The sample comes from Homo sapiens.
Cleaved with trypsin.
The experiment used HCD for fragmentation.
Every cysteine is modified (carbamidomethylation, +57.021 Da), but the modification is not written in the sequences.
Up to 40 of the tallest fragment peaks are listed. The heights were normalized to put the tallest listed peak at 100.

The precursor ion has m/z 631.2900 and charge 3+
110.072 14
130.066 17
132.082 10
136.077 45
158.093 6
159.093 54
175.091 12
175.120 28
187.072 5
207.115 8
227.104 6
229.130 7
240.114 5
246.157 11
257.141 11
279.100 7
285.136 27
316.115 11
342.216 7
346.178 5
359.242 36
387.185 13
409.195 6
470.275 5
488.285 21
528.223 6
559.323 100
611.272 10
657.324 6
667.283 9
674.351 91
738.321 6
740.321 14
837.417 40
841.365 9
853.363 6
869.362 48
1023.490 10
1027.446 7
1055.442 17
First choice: MAHRDQ[Deamidated]EWYDAEIAR
ID confidence: 99%
Chemical formula: C81H118N24O27S; Precursor error: +8.6 ppm; Taxon: Homo sapiens; Measured neutral mass: 1890.848 Da; Residues the ladder does not order: M1-D5
Marked peaks: 110.072 (imm H), 136.077 (imm Y), 158.093 (y1-NH3+), 159.093 (imm W), 175.091 (a2+), 175.120 (y1+), 187.072 (int DA), 229.130 (y2-NH3+), 240.114 (b4-NH3++), 246.157 (y2+), 279.100 (int YD), 316.115 (int DAE), 342.216 (y3-NH3+), 359.242 (y3+), 409.195 (int HRD), 470.275 (y4-H2O+), 488.285 (y4+), 528.223 (b8++), 559.323 (y5+), 611.272 (b5+), 657.324 (y6-NH3+), 674.351 (y6+), 740.321 (b6+), 837.417 (y7+), 841.365 (a7+), 869.362 (b7+), 1023.490 (y8+), 1027.446 (a8+), 1055.442 (b8+)